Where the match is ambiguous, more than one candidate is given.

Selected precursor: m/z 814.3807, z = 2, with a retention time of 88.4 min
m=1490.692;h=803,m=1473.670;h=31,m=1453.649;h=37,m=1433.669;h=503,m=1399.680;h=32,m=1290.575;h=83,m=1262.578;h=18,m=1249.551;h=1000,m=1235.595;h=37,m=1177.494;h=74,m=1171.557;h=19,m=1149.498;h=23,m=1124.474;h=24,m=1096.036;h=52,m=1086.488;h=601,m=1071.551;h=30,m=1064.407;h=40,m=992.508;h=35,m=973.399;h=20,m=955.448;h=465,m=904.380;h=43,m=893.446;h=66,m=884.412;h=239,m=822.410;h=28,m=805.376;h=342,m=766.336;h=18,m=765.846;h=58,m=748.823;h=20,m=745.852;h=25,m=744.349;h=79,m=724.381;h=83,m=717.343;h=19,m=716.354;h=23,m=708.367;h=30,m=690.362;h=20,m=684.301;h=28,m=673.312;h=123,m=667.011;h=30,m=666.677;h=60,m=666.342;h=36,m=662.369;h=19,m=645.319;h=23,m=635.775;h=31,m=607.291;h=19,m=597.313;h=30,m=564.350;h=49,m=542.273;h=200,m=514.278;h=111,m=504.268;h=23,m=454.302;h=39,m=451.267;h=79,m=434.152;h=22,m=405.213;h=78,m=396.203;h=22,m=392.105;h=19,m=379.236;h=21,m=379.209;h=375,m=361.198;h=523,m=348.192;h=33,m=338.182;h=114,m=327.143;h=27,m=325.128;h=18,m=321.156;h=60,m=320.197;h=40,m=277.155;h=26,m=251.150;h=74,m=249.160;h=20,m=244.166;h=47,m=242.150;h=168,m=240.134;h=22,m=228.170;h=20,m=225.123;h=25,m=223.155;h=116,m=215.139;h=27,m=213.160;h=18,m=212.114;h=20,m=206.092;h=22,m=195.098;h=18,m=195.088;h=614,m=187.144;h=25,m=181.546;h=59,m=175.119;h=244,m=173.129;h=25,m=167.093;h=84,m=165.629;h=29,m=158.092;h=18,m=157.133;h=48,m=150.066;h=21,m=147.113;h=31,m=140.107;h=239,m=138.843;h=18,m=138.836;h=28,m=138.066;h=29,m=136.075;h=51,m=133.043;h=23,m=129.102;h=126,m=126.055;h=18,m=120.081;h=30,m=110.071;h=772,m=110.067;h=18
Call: HGK[Propionyl]YMAC[Carbamidomethyl]C[Carbamidomethyl]LLYR
Conf.: 0.90
Runners-up: nothing close
Molecular formula: C71H110N20O18S3 | Precursor mass error: -0.0 ppm | Intensity explained: 80% | Measured neutral mass: 1626.747 Da
Interpreted peaks:
mz,ion
175.119,y1
338.182,y2
451.267,y3
564.350,y4
724.381,y5
884.412,y6
955.448,y7
1086.488,y8
1249.551,y9
1433.669,y10
717.343,y10++
1490.692,y11
745.852,y11++
195.088,b2
379.209,b3
542.273,b4
673.312,b5
744.349,b6
904.380,b7
1064.407,b8
1177.494,b9
1290.575,b10
1453.649,b11
158.092,y1-NH3
321.156,y2-NH3
1473.670,y11-NH3
361.198,b3-H2O
167.093,a2
514.278,a4
645.319,a5
716.354,a6
1149.498,a9
1262.578,a10
805.376,precursor-H2O++
242.150,int. GK[Propionyl]
249.160,int. LY-CO
277.155,int. LY
320.197,int. K[Propionyl]Y-CO
348.192,int. K[Propionyl]Y
392.105,int. AC[Carbamidomethyl]C[Carbamidomethyl]
405.213,int. GK[Propionyl]Y
434.152,int. C[Carbamidomethyl]C[Carbamidomethyl]L
110.071,imm(H)
133.043,imm(C(cam))
136.075,imm(Y)

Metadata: The study covers Escherichia coli and Homo sapiens. Sample details: strain: A549; material: cells; treatment: 4% formaldehyde fixation; dose: 1 mM labeling reagent; time: 30 min labeling; medium: Ham's F-12K with 10% FBS. The protease used was trypsin. Spectra from Orbitrap Eclipse, fragmentation method HCD.